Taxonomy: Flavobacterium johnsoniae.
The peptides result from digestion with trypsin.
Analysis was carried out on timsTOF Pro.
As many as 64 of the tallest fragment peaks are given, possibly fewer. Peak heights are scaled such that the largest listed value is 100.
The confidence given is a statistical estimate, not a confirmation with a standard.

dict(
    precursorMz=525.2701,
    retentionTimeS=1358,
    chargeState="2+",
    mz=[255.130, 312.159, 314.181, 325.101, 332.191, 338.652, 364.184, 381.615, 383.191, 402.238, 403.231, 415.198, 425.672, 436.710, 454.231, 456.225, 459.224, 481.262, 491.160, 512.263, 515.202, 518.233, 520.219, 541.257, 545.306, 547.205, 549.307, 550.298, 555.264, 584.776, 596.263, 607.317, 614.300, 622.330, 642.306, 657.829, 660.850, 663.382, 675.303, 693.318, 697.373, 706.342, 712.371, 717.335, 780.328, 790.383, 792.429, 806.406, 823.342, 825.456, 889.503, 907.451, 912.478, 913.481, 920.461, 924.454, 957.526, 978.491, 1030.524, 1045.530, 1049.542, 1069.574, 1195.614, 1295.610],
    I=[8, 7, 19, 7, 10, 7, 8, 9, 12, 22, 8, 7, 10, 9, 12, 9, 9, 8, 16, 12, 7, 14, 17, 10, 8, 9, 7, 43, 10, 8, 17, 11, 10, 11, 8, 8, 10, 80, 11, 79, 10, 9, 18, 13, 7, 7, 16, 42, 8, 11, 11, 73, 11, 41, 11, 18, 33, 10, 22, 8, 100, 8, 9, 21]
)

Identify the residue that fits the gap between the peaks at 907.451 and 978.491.
The distance between the peaks is 71.040, which fits the residue mass of alanine (A), 71.037.

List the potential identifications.
  AAN[Deamidated]ELAFQGK (prob. 98%)

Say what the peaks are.
y3	332.19
y5	550.30
y6	663.38
y7	792.43
y8	907.45
y8++	454.23
y9	978.49
y3-H2O	314.18

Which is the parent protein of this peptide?
NADH dehydrogenase subunit L (SAMN05444388_101715, A0A1M5H5Y3), residues 589 to 598.

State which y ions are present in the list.
y3, y5, y6, y7, y8 and y9.